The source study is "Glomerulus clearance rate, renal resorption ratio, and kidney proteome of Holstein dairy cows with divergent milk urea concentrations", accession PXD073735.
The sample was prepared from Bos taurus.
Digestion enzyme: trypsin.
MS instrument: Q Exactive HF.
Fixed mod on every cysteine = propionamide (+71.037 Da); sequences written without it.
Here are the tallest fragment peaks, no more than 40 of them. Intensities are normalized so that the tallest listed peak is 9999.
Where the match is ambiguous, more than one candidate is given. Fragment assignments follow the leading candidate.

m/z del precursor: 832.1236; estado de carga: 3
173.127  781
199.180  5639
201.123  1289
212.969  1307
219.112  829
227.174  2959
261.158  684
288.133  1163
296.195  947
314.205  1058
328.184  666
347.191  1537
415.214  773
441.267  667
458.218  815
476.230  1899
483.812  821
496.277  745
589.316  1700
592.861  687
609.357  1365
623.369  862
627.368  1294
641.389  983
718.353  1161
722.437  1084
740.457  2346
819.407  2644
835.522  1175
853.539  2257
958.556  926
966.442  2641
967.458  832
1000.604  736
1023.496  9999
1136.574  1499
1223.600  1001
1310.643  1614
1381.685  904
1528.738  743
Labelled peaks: 347.191 is y(3); 476.230 is y(4); 589.316 is y(5); 718.353 is y(6); 819.407 is y(7); 1023.496 is y(9); 1136.574 is y(10); 1223.600 is y(11); 1310.643 is y(12); 1381.685 is y(13); 1528.738 is y(14); 227.174 is b(2); 314.205 is b(3); 641.389 is b(6); 740.457 is b(7); 853.539 is b(8); 458.218 is y(4)-18; 296.195 is b(3)-18; 623.369 is b(6)-18; 722.437 is b(7)-18; 835.522 is b(8)-18; 199.180 is a(2); 173.127 is int(IS-28); 201.123 is int(IS); 219.112 is int(FA); 261.158 is int(IF); 328.184 is int(LVD); 415.214 is int(SLVD); 441.267 is int(DVLI)
Interpretation: LISLVDVLIFASSLGFTEIEAEK [90%]
Calculated mass: 2493.3618 Da
Mass error: -5.1 ppm
Intensity explained: 80%
Cleavages seen: 16 of 22
Protein match: Lipopolysaccharide-responsive and beige-like anchor protein (LRBA, A0A3Q1MGD3)
Species: Bos taurus
Order not fixed by the main ion series: L4-D6, G15-F16, A21-K23